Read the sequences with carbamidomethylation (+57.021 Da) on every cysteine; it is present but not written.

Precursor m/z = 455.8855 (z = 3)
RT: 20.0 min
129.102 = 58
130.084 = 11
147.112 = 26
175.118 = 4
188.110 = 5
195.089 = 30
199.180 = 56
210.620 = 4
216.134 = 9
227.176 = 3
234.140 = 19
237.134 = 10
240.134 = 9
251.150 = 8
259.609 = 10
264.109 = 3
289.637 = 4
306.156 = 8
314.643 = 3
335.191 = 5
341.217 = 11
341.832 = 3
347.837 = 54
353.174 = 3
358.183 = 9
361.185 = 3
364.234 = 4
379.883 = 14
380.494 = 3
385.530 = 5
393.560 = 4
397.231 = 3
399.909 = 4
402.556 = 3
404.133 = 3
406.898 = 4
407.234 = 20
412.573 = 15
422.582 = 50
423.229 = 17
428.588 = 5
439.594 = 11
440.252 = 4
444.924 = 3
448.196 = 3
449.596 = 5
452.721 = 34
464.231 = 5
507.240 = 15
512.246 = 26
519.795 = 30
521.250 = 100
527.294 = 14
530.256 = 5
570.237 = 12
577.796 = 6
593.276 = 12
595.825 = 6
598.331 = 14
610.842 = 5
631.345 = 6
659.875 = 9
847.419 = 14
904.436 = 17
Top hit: LIHGS[Phospho]GKEETSK (0.99)
Modified residues: phosphorylation on S5; Elemental formula: C54H93N16O23P; Monoisotopic mass: 1364.6337 Da; Bond coverage: 8 of 11; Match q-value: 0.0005; Organism: Homo sapiens; Precursor neutral mass: 1364.635 Da; Residues the ladder does not order: G4-G6
Peak annotations: 129.102 [y1-H2O] | 130.084 [y1-NH3] | 147.112 [y1] | 195.089 [int HG] | 199.180 [a2] | 216.134 [y2-H2O] | 227.176 [b2] | 234.140 [y2] | 251.150 [int IH] | 335.191 [y3] | 361.185 [y6²⁺] | 364.234 [b3] | 380.494 [y10³⁺] | 423.229 [parent-H3PO4³⁺] | 452.721 [y9-H3PO4²⁺] | 464.231 [y4] | 521.250 [y10-H3PO4²⁺] | 570.237 [y10²⁺] | 577.796 [y11-H3PO4²⁺] | 593.276 [y5] | 847.419 [y8-H3PO4] | 904.436 [y9-H3PO4]

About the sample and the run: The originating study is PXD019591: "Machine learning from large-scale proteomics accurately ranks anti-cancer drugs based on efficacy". The biological material was derived from Homo sapiens. The sample: material: cancer cell line. Digestion: trypsin. MS/MS acquired on Q Exactive Plus.